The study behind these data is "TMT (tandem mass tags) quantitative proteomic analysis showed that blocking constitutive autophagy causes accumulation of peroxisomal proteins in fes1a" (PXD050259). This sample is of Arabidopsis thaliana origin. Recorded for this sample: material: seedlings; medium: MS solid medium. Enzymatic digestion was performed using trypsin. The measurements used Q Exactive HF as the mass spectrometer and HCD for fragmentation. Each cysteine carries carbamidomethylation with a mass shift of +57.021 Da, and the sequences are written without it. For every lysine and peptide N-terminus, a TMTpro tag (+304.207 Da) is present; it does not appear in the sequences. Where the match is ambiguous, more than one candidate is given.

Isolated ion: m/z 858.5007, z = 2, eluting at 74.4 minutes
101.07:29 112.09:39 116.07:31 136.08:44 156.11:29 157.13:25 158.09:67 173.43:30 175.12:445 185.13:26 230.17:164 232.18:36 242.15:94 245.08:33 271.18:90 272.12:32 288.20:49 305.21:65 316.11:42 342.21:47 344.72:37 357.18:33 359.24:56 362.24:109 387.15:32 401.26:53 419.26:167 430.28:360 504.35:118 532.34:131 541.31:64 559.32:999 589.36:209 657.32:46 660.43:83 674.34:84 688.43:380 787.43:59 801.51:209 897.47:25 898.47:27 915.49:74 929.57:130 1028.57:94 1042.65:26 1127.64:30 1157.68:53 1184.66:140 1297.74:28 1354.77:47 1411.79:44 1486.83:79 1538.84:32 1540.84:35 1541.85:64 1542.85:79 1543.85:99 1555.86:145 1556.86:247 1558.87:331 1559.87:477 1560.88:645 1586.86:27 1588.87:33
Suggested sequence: GGIGVIQIDEAALR (0.99)
Modified residues: only the fixed ones; Elemental formula: C69[13C]7H131N19[15N]2O23; Mass error: -2.0 ppm; Share of listed intensity explained: 64%; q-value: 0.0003; Neutral mass: 1714.987 Da; Order not shown by the fragments: none
Fragment matches:
101.07 29 imm. Q
112.09 39 imm. R-NH3
116.07 31 unassigned
136.08 44 unassigned
156.11 29 unassigned
157.13 25 int AL-CO
158.09 67 y1-NH3
173.43 30 unassigned
175.12 445 y1
185.13 26 int AL
230.17 164 unassigned
232.18 36 unassigned
242.15 94 int IQ
245.08 33 int DE
271.18 90 y2-NH3
272.12 32 int EAA
288.20 49 y2
305.21 65 cleaved tag
316.11 42 int DEA
342.21 47 y3-NH3
344.72 37 unassigned
357.18 33 int QID
359.24 56 y3
362.24 109 b1
387.15 32 int DEAA
401.26 53 unassigned
419.26 167 b2
430.28 360 y4
504.35 118 a3
532.34 131 b3
541.31 64 y5-H2O
559.32 999 y5
589.36 209 b4
657.32 46 y6-NH3
660.43 83 a5
674.34 84 y6
688.43 380 b5
787.43 59 y7
801.51 209 b6
897.47 25 y8-H2O
898.47 27 y8-NH3
915.49 74 y8
929.57 130 b7
1028.57 94 y9
1042.65 26 b8
1127.64 30 y10
1157.68 53 b9
1184.66 140 y11
1297.74 28 y12
1354.77 47 y13
1411.79 44 unassigned
1486.83 79 unassigned
1538.84 32 unassigned
1540.84 35 unassigned
1541.85 64 unassigned
1542.85 79 unassigned
1543.85 99 unassigned
1555.86 145 unassigned
1556.86 247 unassigned
1558.87 331 unassigned
1559.87 477 unassigned
1560.88 645 unassigned
1586.86 27 unassigned
1588.87 33 unassigned